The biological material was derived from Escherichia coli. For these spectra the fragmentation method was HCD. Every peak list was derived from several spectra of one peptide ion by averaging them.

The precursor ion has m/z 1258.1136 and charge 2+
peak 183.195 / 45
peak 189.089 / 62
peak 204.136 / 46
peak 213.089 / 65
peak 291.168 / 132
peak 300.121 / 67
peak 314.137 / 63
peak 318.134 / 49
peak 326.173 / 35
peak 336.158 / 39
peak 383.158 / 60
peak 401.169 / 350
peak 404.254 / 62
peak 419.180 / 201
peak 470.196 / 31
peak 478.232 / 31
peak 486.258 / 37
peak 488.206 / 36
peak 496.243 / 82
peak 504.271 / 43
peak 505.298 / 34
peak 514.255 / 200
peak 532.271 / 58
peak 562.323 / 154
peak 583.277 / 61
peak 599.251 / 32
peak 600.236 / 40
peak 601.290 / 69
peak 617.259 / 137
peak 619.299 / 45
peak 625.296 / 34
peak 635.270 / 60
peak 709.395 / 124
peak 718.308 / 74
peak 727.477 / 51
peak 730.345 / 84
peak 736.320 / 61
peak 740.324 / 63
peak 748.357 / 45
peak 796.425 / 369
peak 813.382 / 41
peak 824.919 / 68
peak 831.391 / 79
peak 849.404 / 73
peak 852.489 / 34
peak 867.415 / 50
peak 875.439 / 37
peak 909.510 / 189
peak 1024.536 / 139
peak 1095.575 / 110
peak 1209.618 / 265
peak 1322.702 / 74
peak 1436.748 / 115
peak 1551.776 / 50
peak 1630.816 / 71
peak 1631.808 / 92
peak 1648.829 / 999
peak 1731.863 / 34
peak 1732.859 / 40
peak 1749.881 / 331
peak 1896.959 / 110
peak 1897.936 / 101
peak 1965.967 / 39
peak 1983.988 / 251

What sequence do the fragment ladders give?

The neutral mass of the precursor (m/z 1258.1136, 2+) is 2514.213 Da.

y ions: C-terminus first, starting mass water plus a proton (19.018):
y2 204.136: +185.118 = possibly G + K (order not shown)
y3 291.168: +87.032 = S
y4 404.254: +113.086 = L/I
y5 505.298: +101.044 = T
y6 562.323: +57.025 = G
y7 709.395: +147.072 = F
y8 796.425: +87.030 = S
y9 909.510: +113.085 = L/I
y10 1024.536: +115.026 = D
y11 1095.575: +71.039 = A
y12 1209.618: +114.043 = N
y13 1322.702: +113.084 = L/I
y14 1436.748: +114.046 = N
y15 1551.776: +115.028 = D
y16 1648.829: +97.053 = P
y17 1749.881: +101.052 = T
y18 1896.959: +147.078 = F
y19 1983.988: +87.029 = S
Final y -> MH+: 531.23 = an unassigned stretch

b ions in order from the N-terminus, measured from a proton (1.007):
b2 189.089: +188.082 = possibly G + M, or S + T (order not shown)
b3 318.134: +129.045 = E
b4 419.180: +101.046 = T
b6 619.299: +200.119 = possibly L/I + S, or T + V (order not shown)
b8 867.415: +248.116 = possibly F + T (order not shown)

b 419.180 plus y 1983.988 differs from the neutral mass plus two protons by 113.06 = L/I

That gives {188.082}ETLSFTPDNLNADLSFGTLS{185.118}; these steps do not settle the rest. L is written for L/I.

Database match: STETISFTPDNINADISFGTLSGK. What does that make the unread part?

- ST: calculated 188.080, observed 188.082
- GK: calculated 185.116, observed 185.118
Peptide mass: 2514.213 Da (calculated).

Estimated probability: 99%
Identified fragments:
189.09	b2
204.14	y2
213.09	int. PD
291.17	y3
300.12	b3-18
314.14	int. TPD
318.13	b3
336.16	int. SFT
401.17	b4-18
404.25	y4
419.18	b4
505.30	y5
514.26	b5-18
562.32	y6
601.29	b6-18
619.30	b6
625.30	int. PDNINA
709.40	y7
748.36	b7-18
796.43	y8
824.92	y16^2+
849.40	b8-18
867.42	b8
875.44	y17^2+
909.51	y9
1024.54	y10
1095.58	y11
1209.62	y12
1322.70	y13
1436.75	y14
1551.78	y15
1630.82	y16-18
1631.81	y16-17
1648.83	y16
1731.86	y17-18
1732.86	y17-17
1749.88	y17
1896.96	y18
1897.94	y18 M+1
1965.97	y19-18
1983.99	y19